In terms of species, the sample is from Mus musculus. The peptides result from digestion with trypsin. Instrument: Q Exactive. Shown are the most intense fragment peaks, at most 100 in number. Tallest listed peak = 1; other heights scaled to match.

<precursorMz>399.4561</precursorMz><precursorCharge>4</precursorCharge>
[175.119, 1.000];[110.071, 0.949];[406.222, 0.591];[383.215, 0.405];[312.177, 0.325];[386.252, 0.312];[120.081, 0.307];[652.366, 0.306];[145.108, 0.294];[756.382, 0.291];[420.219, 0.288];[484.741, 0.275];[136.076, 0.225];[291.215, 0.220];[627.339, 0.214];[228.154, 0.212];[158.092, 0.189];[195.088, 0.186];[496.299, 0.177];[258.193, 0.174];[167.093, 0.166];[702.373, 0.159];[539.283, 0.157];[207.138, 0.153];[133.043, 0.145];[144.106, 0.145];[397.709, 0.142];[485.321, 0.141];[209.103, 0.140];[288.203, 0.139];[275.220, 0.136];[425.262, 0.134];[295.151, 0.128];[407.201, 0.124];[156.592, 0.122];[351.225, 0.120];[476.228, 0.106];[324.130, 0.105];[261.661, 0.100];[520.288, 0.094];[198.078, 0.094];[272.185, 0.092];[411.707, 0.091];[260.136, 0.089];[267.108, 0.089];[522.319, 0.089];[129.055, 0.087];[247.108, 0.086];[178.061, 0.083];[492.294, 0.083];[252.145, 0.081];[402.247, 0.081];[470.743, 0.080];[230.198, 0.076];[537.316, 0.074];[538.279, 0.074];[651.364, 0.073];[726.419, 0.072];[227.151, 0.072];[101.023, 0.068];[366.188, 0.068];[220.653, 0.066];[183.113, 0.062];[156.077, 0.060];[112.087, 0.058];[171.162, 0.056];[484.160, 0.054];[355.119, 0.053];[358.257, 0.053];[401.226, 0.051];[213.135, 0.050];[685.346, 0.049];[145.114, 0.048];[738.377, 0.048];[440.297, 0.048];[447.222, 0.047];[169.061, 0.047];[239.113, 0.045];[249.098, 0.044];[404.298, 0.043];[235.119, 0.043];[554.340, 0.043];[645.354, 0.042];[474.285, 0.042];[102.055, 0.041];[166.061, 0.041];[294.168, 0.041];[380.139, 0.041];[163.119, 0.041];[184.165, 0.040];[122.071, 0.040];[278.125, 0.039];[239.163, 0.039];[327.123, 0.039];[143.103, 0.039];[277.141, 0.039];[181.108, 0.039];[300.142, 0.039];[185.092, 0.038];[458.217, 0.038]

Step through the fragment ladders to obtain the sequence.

The precursor ion (m/z 399.4561, charge 4+) has a neutral mass of 1593.795 Da.

y-ion ladder, read starting at the C-terminus, from H2O plus a proton (19.018):
y1 175.119: +156.101 = R
y2 312.177: +137.058 = H
y3 383.215: +71.038 = A
y4 496.299: +113.084 = L/I
y5 627.339: +131.040 = M
y6 756.382: +129.043 = E
From: last y ion; to: whole peptide (MH+); difference: 838.42 = a stretch that the mass alone does not identify

b-ion series, N-terminus onward, starting at 1.007 (a proton):
b1 258.193: +257.186 = L/I with the terminal +144.10
b2 386.252: +128.059 = Q
b3 485.321: +99.069 = V
b4 645.354: +160.033 = C(+57.02)
b5 702.373: +57.019 = G

Given the precursor mass, the b ion at 702.373 and the y ion at 756.382 break bonds that are 137.05 apart: H

Match: (+144.10)-LQVC(+57.02)GHEMLAHR, calculated mass 1593.799 Da. The steps do not tell L from I, so the letters chosen there are not shown by the ladders.

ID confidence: near certain, 99%
Assignments:
y1 175.12
y2 312.18
y2²⁺ 156.59
y3 383.22
y4 496.30
y5 627.34
y6 756.38
y7²⁺ 447.22
b1 258.19
b2 386.25
b3 485.32
b4 645.35
b5 702.37
b6²⁺ 420.22
b7²⁺ 484.74
y1-NH3 158.09
y2-H2O 294.17
y2-NH3 295.15
y3-NH3 366.19
y6-H2O 738.38
b5-NH3 685.35
b6-NH3²⁺ 411.71
b7-NH3²⁺ 476.23
a1 230.20
a2 358.26
internal GH-CO 167.09
internal AH-CO 181.11
internal GH 195.09
internal AH 209.10
internal HE-CO 239.11
internal HE-H2O 249.10
internal HE 267.11
internal GHE 324.13
internal C(+57.02)GH 355.12
internal C(+57.02)GHE 484.16
imm(E) 102.06
imm(H) 110.07
imm(R-NH3) 112.09
imm(C(cam)) 133.04
tag ion 145.11